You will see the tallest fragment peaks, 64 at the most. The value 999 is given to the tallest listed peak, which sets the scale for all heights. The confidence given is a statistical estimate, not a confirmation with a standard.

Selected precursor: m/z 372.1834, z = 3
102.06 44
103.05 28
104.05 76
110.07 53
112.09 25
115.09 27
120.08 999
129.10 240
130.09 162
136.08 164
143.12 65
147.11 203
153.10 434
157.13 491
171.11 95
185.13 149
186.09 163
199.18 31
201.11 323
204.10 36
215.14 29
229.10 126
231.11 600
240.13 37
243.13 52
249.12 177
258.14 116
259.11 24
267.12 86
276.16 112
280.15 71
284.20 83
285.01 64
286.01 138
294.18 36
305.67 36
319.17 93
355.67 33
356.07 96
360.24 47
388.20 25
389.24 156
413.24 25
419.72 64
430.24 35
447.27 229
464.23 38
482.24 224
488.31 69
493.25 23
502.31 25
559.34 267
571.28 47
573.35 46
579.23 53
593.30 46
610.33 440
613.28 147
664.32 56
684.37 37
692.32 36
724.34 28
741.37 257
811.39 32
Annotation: 147.11: y1+, 360.24: y3+, 447.27: y4+, 610.33: y5+, 305.67: y5++, 741.37: y6+, 419.72: y7++, 280.15: y7+++, 493.25: y8++, 129.10: y1-H2O+, 130.09: y1-NH3+, 430.24: y4-NH3+, 593.30: y5-NH3+, 724.34: y6-NH3+, 259.11: b2-H2O+, 102.06: a1+, 249.12: a2+, 464.23: int. YSGR, 692.32: int. PMYSGR, 104.05: immonium M, 112.09: immonium R-NH3, 120.08: immonium F, 136.08: immonium Y
Putative peptide: EFPMYSGRK - 0.99
Mods: none | Chemical formula: C50H75N13O14S | Calculated mass: 1113.5277 Da | Error: +0.6 ppm | Neutral mass: 1113.528 Da

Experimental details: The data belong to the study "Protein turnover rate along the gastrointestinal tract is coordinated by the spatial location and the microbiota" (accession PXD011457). Taxon: Mus musculus. Cleaved with trypsin. Fragmentation by HCD.